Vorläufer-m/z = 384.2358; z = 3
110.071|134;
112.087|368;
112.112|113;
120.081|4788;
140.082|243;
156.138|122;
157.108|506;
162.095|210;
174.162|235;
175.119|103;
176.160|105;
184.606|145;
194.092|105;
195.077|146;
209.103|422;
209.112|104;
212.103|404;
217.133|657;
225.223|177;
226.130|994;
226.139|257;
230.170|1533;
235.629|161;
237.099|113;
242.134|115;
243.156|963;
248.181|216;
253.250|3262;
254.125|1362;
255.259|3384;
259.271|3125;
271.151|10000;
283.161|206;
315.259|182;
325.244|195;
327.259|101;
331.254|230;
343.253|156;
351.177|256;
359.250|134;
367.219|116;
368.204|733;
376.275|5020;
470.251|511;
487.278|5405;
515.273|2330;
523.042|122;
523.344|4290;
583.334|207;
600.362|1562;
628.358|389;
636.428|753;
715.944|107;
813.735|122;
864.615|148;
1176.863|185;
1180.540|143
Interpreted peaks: {"376.275": "y1", "523.344": "y2", "636.428": "y3", "271.151": "b2", "368.204": "b3", "184.606": "b3++", "515.273": "b4", "628.358": "b5", "359.250": "y1-NH3", "254.125": "b2-NH3", "351.177": "b3-NH3", "243.156": "a2", "487.278": "a4", "600.362": "a5", "212.103": "int(NP)", "112.087": "imm R-NH3", "120.081": "imm F", "230.170": "whole tag"}
Peptide: RNPFLFK(tmt)
Conf.: 0.98
Chemical formula: C53[13C]4H88N13[15N]O11
Mass error: -0.5 ppm
Precursor neutral mass: 1149.686 Da

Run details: Derived from Lathyrus oleraceus subsp. oleraceus. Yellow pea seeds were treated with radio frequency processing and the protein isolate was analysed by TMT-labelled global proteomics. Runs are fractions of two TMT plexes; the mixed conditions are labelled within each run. Experimental condition: material: seed protein isolate. Digestion enzyme: trypsin. The measurements were made on Q Exactive.